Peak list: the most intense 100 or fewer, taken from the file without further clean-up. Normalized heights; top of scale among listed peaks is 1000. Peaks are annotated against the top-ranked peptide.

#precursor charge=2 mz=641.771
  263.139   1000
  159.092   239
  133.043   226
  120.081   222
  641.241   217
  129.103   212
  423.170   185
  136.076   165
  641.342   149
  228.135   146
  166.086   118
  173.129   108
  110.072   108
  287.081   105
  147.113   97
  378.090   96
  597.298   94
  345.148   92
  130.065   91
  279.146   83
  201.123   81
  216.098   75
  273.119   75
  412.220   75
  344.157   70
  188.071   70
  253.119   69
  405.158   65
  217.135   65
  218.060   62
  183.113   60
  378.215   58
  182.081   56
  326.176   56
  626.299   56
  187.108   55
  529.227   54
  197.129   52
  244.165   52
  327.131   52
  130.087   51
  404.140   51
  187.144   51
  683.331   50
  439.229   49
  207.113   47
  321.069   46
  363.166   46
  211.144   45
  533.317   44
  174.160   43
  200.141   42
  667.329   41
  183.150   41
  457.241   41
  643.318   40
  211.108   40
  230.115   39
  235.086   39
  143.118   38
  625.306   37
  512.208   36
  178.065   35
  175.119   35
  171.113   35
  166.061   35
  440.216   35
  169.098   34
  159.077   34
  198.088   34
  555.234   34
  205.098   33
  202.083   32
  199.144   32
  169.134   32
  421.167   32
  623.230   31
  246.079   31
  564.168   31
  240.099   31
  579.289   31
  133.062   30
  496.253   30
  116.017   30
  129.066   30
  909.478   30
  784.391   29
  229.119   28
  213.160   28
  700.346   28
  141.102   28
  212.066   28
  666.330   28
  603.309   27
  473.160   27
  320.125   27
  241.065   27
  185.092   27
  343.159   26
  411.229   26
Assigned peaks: y1 166.086 | y2 263.139 | y3 423.170 | b2 228.135 | b5 457.241 | b7 700.346 | y3-H2O 405.158 | b2-NH3 211.108 | b5-H2O 439.229 | b5-NH3 440.216 | b6-H2O 625.306 | b6-NH3 626.299 | a2 200.141 | internal-TGA 230.115 | internal-NTG 273.119 | internal-NTGA 344.157 | internal-GC[Carbamidomethyl]C[Carbamidomethyl] 378.090 | internal-WGC[Carbamidomethyl] 404.140 | internal-WGC[Carbamidomethyl]C[Carbamidomethyl] 564.168 | imm F 120.081 | imm C(cam) 133.043 | imm W 159.092
Top hit: LNTGAWGC[Carbamidomethyl]C[Carbamidomethyl]PF (0.99)
PTMs: carbamidomethylation on C8 and carbamidomethylation on C9 | Elemental formula: C56H79N15O16S2 | Calculated mass: 1281.5271 Da | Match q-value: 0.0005 | From protein: Progranulin (Grn, P28798) | Residues: 297-307 | Organism: Mus musculus | Neutral mass: 1281.527 Da | Specificity: one end was not made by the enzyme

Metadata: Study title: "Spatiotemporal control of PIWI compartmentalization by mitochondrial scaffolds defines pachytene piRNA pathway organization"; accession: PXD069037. Derived from Mus musculus. Experimental condition: material: testis; genotype: wild type; time: adult; extract: immunoprecipitate. The peptides come from proteins digested with trypsin. Data were collected on Q Exactive. The software merged each recognised isotope cluster into one peak at charge 1.